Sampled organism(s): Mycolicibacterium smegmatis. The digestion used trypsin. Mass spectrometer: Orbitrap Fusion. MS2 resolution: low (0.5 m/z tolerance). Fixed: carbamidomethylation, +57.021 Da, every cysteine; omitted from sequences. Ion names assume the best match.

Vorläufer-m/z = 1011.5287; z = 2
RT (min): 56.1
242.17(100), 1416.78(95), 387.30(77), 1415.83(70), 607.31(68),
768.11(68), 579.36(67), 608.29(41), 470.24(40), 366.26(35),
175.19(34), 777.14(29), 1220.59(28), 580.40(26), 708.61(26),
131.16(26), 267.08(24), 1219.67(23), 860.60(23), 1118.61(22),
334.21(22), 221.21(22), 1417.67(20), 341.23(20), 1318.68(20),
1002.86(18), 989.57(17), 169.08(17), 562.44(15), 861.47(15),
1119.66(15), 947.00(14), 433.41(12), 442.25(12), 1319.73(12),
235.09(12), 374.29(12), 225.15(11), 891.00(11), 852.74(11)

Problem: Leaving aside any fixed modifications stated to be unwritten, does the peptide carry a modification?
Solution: The answer is no.

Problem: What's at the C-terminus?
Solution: The residue is arginine (R).

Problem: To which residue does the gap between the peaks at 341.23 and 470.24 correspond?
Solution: Gap of 129.01 observed, consistent with residue mass 129.04 for glutamate (E).

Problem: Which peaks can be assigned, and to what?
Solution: 175.19: y1; 387.30: y3; 860.60: y8; 989.57: y9; 1118.61: y10; 1219.67: y11; 1318.68: y12; 1415.83: y13; 708.61: y13^2; 777.14: y14^2; 891.00: y16^2; 242.17: b2; 341.23: b3; 470.24: b4; 607.31: b5; 768.11: y14-H2O^2; 225.15: b2-NH3; 442.25: a4; 579.36: a5; 1002.86: parent-H2O^2; 861.47: y8 iso1; 1119.66: y10 iso1; 1319.73: y12 iso1

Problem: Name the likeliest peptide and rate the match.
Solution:
* LQVEHPVTEETSGIDLVR (very high, 99%)

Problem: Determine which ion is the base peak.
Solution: Assignment for m/z 242.17: b2, i.e. the first 2 residues (LQ), charge 1+.